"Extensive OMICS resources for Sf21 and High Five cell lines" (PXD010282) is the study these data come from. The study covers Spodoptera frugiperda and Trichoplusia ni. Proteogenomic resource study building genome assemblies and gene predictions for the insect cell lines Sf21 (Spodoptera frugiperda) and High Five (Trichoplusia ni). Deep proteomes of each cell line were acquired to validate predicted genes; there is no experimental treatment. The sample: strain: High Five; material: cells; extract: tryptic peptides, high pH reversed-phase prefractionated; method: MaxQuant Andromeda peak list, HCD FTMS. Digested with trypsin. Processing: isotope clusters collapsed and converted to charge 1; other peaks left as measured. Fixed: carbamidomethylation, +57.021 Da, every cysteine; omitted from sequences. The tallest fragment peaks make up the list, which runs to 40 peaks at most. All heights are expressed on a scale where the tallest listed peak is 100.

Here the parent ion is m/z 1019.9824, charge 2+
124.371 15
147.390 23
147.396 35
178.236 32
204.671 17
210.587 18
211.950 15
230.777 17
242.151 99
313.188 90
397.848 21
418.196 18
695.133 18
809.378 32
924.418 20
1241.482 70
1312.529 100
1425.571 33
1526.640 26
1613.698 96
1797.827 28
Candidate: LQAISTLASDDDYLDENR
Assignment confidence: 0.90
Precursor mass error: +0.6 ppm
Explained intensity: 68%
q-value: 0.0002
Protein match: Serine/threonine-protein kinase TOR (LOC113507623, A0A7E5WZH8)
Position in protein: 1164-1181
Taxon: Trichoplusia ni
Measured neutral mass: 2037.950 Da
Fragment assignments: y6 (809.38); y7 (924.42); y10 (1241.48); y11 (1312.53); y13 (1526.64); y14 (1613.70); y16 (1797.83); b2 (242.15); b3 (313.19)